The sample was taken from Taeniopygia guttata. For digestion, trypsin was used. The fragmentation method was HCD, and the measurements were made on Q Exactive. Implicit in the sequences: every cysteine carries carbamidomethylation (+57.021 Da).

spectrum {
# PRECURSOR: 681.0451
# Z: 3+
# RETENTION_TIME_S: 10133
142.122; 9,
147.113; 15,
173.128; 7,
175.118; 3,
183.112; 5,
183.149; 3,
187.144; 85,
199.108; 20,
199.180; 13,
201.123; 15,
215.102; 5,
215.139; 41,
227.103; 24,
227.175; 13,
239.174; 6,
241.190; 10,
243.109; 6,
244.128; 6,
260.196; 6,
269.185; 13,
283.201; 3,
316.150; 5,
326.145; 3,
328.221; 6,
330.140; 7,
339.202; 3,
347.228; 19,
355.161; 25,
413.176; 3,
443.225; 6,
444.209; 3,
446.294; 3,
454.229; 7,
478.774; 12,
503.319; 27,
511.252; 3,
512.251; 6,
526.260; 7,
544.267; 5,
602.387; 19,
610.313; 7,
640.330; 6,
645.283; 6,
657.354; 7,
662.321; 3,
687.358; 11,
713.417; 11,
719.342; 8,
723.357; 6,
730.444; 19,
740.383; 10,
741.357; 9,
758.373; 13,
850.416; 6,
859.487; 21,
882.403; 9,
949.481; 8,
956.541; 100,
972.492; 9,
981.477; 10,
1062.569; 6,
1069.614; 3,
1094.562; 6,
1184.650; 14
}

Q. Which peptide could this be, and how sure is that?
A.
* TILSNQTVDIPEQVGVSLK, 0.99

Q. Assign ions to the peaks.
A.
ion	m/z
y(9)+	956.541
a(2)+	187.144
b(2)+	215.139
y(5)+	503.319
int PEQ	355.161
int PE	227.103
y(8)+	859.487
int PE-CO	199.108
y(7)+	730.444
y(3)+	347.228
y(6)+	602.387
y(1)+	147.113
int LS	201.123
y(11)+	1184.650
int IL	227.175
int IL-CO	199.180
y(9)++	478.774
y(7)-NH3+	713.417
b(9)+	972.492
int PEQV	454.229
int SNQ	330.140
int LS-CO	173.128
b(6)+	657.354
int NQ	243.109
b(3)+	328.221
y(2)+	260.196
int LSNQ	443.225
int GVS	244.128
b(6)-NH3+	640.330
int VD	215.102
int TVD	316.150
int LS-H2O	183.112
int QTVD	444.209
int PEQVG	511.252
y(4)+	446.294
y(10)+	1069.614

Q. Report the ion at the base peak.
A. m/z 956.541: y(9)+, the last 9 residues (PEQVGVSLK), charge 1+.